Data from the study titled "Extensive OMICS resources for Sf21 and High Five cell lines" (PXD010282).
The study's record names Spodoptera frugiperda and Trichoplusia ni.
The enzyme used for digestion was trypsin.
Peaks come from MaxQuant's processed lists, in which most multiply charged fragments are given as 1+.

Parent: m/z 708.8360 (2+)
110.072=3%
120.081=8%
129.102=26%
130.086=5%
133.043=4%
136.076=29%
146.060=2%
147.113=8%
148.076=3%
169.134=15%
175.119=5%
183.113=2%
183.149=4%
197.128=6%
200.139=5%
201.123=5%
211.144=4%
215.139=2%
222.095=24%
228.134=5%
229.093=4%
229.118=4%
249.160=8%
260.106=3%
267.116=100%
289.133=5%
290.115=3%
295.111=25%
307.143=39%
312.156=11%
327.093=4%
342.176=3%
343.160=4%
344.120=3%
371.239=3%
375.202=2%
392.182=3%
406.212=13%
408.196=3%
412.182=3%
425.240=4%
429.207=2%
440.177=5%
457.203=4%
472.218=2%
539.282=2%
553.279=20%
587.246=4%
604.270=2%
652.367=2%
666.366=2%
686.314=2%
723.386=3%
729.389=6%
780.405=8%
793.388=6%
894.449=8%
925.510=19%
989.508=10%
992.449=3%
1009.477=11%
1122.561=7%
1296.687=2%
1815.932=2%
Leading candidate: MYLDNGGIFVC(cam)K
Confidence in the match: 99%
Molecular formula: C63H97N15O18S2; Theoretical neutral mass: 1415.6577 Da; Observed mass: 1415.657 Da
What each peak is: a_2 at 267.116 | y_2 at 307.143 | imm. Y at 136.076 | y_1-H2O at 129.102 | b_2 at 295.111 | y_4 at 553.279 | y_3 at 406.212 | y_9 at 1009.477 | y_1 at 147.113 | imm. F at 120.081 | y_8 at 894.449 | y_7 at 780.405 | y_10 at 1122.561 | int(GGI) at 228.134 | int(LD-CO) at 201.123 | y_1-NH3 at 130.086 | y_2-H2O at 289.133 | imm. C(cam) at 133.043 | int(LDN) at 343.160 | int(LD) at 229.118 | int(NGG) at 229.093 | y_6 at 723.386 | int(VC(cam)) at 260.106 | y_2-NH3 at 290.115 | int(NGGI) at 342.176 | y_9-NH3 at 992.449 | int(DNGG) at 344.120 | int(YLD) at 392.182 | b_3 at 408.196 | y_5 at 666.366 | int(GGIF) at 375.202